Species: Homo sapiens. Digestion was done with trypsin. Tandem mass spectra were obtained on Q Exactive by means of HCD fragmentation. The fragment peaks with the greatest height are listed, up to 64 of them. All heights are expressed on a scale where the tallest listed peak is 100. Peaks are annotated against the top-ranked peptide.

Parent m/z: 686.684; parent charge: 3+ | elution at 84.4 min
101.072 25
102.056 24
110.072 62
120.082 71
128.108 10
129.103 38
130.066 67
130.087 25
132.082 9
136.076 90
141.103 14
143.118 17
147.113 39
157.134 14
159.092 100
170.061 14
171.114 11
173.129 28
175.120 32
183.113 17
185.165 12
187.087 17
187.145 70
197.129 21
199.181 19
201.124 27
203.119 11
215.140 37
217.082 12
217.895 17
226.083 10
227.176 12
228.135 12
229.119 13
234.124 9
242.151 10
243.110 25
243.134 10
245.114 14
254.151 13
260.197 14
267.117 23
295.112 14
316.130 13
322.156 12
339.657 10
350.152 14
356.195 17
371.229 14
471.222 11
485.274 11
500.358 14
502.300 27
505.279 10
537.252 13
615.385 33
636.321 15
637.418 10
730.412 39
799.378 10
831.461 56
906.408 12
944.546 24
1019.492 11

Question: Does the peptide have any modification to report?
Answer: The answer is yes: oxidation on M1 and a diglycine remnant of ubiquitin on K3.

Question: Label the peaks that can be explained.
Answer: Q immonium (101.072), E immonium (102.056), F immonium (120.082), y1-18 (129.103), y1-17 (130.087), Y immonium (136.076), y1 (147.113), W immonium (159.092), int LT-28 (187.145), int LT-18 (197.129), int DL-28 (201.124), int LT (215.140), int TD (217.082), int LN (228.135), int DL (229.119), int QI (242.151), int NQ (243.110), int EL (243.134), y2 (260.197), a2 (267.117), b2 (295.112), int WE (316.130), int YW-28 (322.156), int YW (350.152), int LNQ (356.195), y3-17 (371.229), int DLNQ (471.222), y4-17 (485.274), y4 (502.300), int K[GG]VY (505.279), b3 (537.252), y5 (615.385), b4 (636.321), y6 (730.412), b5 (799.378), y7 (831.461), y8 (944.546)

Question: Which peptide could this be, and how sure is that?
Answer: M[Oxidation]FK[GG]VYWELTDLNQIK (99%)

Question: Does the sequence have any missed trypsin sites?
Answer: Zero.